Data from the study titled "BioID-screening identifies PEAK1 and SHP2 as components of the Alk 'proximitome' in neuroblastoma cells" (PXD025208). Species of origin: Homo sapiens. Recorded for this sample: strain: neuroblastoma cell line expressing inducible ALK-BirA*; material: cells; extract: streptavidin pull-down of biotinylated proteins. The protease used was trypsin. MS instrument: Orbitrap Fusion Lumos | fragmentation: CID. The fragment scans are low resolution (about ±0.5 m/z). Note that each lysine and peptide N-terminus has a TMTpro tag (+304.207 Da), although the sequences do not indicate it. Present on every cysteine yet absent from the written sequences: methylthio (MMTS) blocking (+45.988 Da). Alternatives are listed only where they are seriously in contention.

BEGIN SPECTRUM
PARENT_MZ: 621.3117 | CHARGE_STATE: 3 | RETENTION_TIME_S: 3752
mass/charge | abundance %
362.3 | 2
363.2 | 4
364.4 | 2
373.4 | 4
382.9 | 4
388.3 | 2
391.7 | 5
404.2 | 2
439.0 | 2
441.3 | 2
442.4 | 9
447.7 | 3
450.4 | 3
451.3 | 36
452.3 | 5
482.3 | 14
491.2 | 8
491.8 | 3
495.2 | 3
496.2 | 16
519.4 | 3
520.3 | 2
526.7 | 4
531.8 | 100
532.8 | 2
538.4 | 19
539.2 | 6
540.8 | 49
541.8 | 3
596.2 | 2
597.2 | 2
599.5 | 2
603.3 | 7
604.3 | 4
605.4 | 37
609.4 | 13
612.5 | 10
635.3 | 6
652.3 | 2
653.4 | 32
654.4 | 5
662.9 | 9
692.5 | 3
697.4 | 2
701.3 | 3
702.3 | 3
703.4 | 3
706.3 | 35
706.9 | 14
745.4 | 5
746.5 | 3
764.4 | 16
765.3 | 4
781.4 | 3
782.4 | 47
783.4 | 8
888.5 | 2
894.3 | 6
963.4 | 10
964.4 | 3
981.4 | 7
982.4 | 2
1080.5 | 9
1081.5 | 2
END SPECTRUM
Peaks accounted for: 451.3 [y1], 538.4 [y2], 653.4 [y3], 782.4 [y4], 391.7 [y4(2+)], 441.3 [y5(2+)], 404.2 [b1], 519.4 [b2], 745.4 [b4], 894.3 [b5], 447.7 [b5(2+)], 981.4 [b6], 491.2 [b6(2+)], 1080.5 [b7], 540.8 [b7(2+)], 605.4 [b8(2+)], 662.9 [b9(2+)], 706.3 [b10(2+)], 635.3 [y3-H2O], 764.4 [y4-H2O], 963.4 [b6-H2O], 482.3 [b6-H2O(2+)], 531.8 [b7-H2O(2+)], 452.3 [y1 isotope], 539.2 [y2 isotope], 654.4 [y3 isotope], 746.5 [b4 isotope], 765.3 [y4-H2O isotope], 783.4 [y4 isotope], 964.4 [b6-H2O isotope], 982.4 [b6 isotope], 1081.5 [b7 isotope]
Best hit: VDPECSVEDSK
Reliability: 0.99
Modified residues: only the fixed ones; Molecular formula: C65[13C]14H130N14[15N]4O28S2; Precursor mass error: +2.1 ppm; Intensity explained: 79%; Cleavages seen: 9 of 10; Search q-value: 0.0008; Measured neutral mass: 1860.913 Da; Residues the ladder does not order: P3-E4